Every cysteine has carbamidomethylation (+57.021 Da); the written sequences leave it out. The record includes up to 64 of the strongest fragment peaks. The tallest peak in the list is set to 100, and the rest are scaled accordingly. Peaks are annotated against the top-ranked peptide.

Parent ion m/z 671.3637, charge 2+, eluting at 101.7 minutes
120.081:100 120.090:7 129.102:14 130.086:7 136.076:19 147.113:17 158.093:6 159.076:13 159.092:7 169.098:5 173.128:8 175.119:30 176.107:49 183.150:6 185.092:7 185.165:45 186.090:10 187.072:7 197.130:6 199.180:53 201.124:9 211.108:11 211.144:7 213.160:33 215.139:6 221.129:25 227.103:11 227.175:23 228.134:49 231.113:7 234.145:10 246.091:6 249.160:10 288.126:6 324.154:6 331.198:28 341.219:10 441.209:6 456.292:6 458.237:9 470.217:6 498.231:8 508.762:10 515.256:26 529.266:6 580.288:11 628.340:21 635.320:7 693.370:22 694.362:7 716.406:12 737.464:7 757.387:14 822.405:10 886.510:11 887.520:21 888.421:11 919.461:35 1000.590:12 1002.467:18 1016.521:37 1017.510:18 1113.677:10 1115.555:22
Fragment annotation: 158.09 (y1-NH3), 175.12 (y1), 199.18 (a2), 227.18 (b2), 341.22 (internal ILN), 441.21 (y4-NH3), 458.24 (y4), 498.23 (y5-NH3), 515.26 (y5), 628.34 (y6), 757.39 (y7), 888.42 (y8), 1002.47 (y9), 1115.56 (y10)
Plausible peptides:
- LILNMELGPGER (0.99)
PTMs: none | Elemental formula: C58H100N16O18S | Calculated mass: 1340.7122 Da | Explained intensity: 24% | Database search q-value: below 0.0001 | Source protein: GntR-family transcriptional regulator (PMI0404, B4EUY5) | Protein positions: 14-25 | Observed mass: 1340.713 Da
Probable co-eluting peptide: LVIPPELGYGQR, charge 2, m/z 671.38; its peaks: 213.16 (b2), 580.29 (y5), 693.37 (y6), 822.41 (y7), 919.46 (y8), 1016.52 (y9)

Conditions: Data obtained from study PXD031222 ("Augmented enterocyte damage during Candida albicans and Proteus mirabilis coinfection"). Species in the dataset: Candida albicans and Proteus mirabilis HI4320. The sample: strain: HI4320; medium: KBM cell culture medium; treatment: none (unconditioned medium); time: 5 h. Digested with trypsin. Data were collected on Q Exactive HF.